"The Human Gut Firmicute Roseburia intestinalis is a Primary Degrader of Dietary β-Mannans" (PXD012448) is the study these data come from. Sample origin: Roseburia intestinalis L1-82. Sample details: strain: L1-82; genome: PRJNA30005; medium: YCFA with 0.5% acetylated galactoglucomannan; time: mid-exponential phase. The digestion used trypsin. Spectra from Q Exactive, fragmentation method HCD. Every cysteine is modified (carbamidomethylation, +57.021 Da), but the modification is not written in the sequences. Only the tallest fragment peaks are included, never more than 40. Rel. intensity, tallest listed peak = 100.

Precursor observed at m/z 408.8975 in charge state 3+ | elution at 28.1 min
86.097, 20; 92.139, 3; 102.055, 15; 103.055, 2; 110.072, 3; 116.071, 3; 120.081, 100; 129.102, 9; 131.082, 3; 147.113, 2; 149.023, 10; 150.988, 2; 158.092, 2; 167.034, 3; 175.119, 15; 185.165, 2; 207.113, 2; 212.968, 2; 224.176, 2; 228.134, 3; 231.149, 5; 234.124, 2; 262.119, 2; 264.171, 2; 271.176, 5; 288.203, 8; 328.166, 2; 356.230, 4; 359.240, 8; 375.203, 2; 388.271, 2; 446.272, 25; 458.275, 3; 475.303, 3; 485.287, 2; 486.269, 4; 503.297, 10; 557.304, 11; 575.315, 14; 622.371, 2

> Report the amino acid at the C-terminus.
Arginine, R.

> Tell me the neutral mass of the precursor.
With 1.00728 as the proton mass, (m/z − 1.00728) × 3 = 1223.671 Da.

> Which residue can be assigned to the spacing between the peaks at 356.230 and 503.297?
Gap of 147.067 observed, consistent with residue mass 147.068 for phenylalanine (F).

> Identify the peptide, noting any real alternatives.
KLNFFESAIR, probability 0.99

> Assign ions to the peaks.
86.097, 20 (L/I immonium); 92.139, 3 (unassigned); 102.055, 15 (E immonium); 103.055, 2 (unassigned); 110.072, 3 (unassigned); 116.071, 3 (unassigned); 120.081, 100 (F immonium); 129.102, 9 (unassigned); 131.082, 3 (unassigned); 147.113, 2 (unassigned); 149.023, 10 (unassigned); 150.988, 2 (unassigned); 158.092, 2 (y1-NH3+); 167.034, 3 (unassigned); 175.119, 15 (y1+); 185.165, 2 (unassigned); 207.113, 2 (unassigned); 212.968, 2 (unassigned); 224.176, 2 (b2-H2O+); 228.134, 3 (internal-LN); 231.149, 5 (unassigned); 234.124, 2 (internal-NF-CO); 262.119, 2 (internal-NF); 264.171, 2 (unassigned); 271.176, 5 (y2-NH3+); 288.203, 8 (y2+); 328.166, 2 (unassigned); 356.230, 4 (b3+); 359.240, 8 (y3+); 375.203, 2 (internal-LNF); 388.271, 2 (unassigned); 446.272, 25 (y4+); 458.275, 3 (unassigned); 475.303, 3 (a4+); 485.287, 2 (b4-H2O+); 486.269, 4 (b4-NH3+); 503.297, 10 (b4+); 557.304, 11 (y5-H2O+); 575.315, 14 (y5+); 622.371, 2 (unassigned)

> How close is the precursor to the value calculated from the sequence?
m/z (calc) = 408.8960; error = +3.6 ppm.

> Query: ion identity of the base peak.
Assignment for m/z 120.081: F immonium, i.e. the immonium ion of phenylalanine.

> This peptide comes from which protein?
TIGR00255 family protein (ROSINTL182_05922, C7G7P8), residues 52 to 61; it is shared, with other genes numbering 1.